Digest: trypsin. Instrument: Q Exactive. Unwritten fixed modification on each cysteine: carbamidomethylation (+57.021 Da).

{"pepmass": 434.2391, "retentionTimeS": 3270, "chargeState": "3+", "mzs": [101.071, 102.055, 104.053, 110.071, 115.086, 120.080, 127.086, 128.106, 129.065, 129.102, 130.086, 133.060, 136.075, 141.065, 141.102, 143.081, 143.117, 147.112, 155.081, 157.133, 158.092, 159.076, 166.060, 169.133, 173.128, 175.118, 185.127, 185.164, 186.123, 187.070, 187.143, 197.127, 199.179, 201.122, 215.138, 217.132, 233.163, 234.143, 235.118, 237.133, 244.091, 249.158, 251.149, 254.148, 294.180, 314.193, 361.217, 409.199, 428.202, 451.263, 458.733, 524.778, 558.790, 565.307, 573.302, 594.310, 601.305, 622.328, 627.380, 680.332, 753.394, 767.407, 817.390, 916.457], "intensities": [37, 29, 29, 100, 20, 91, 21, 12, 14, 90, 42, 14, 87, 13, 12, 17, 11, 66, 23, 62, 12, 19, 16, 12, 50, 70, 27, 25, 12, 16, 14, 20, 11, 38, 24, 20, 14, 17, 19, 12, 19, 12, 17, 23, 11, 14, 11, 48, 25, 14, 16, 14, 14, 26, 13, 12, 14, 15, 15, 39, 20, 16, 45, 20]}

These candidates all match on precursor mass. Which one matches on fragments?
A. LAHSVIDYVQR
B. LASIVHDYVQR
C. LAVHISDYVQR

Chosen: B (LASIVHDYVQR). Counting the matched b and y ions gives 6 for A, 10 for B and 6 for C.

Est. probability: 0.99
Peak identities: 101.071 -> Q immonium, 110.071 -> H immonium, 136.075 -> Y immonium, 157.133 -> a2, 158.092 -> y1-NH3, 175.118 -> y1, 185.127 -> b2, 254.148 -> b3-H2O, 409.199 -> y6²⁺, 458.733 -> y7²⁺, 558.790 -> y9²⁺, 565.307 -> y4, 594.310 -> y10²⁺, 680.332 -> y5, 817.390 -> y6, 916.457 -> y7